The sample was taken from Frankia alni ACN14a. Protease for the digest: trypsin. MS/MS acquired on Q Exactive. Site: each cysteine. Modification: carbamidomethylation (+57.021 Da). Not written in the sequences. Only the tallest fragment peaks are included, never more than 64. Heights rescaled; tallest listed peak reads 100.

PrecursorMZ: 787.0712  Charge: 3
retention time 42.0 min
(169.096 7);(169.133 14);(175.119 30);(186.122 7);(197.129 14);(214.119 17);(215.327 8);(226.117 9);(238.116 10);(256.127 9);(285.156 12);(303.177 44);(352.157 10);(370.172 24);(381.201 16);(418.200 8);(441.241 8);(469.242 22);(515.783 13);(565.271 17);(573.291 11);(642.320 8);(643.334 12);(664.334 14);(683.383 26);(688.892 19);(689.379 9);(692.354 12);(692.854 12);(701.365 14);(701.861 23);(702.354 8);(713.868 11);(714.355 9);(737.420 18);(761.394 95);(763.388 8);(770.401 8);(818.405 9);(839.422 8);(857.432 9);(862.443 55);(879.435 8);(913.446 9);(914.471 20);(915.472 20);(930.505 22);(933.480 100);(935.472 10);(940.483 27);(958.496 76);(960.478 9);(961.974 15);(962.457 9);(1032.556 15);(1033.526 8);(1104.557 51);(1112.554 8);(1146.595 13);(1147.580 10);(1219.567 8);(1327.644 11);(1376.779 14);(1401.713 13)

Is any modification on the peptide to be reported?
The answer is no.

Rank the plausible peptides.
- LRGIGADSSTPGTNVATPVFDGAR (confidence 0.99)

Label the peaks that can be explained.
y1 +R = 175.12 | y3 +GA = 303.18 | y4 +D = 418.20 | y5 +F = 565.27 | y6 +V = 664.33 | y7 +P = 761.39 | y7^2 = 381.20 | y8 +T = 862.44 | y9 +A = 933.48 | y10 +V = 1032.56 | y11 +N = 1146.60 | y14 +PGT = 1401.71 | y14^2 = 701.37 | b7 = 683.38 | b10 +SST = 958.50 | b12 +PG = 1112.55 | b14 +TN = 1327.64 | b15^2 +V = 713.87 | y9-H2O = 915.47 | y14-H2O^2 = 692.35 | y14-NH3^2 = 692.85 | b10-H2O = 940.48 | a10 = 930.51 | internal PV-CO = 169.13 | internal PV = 197.13 | internal NV = 214.12 | internal TPG-H2O = 238.12 | internal TPG = 256.13 | internal NVA = 285.16 | internal PGTN = 370.17 | internal PGTNV = 469.24 | y14^2 M+1 = 701.86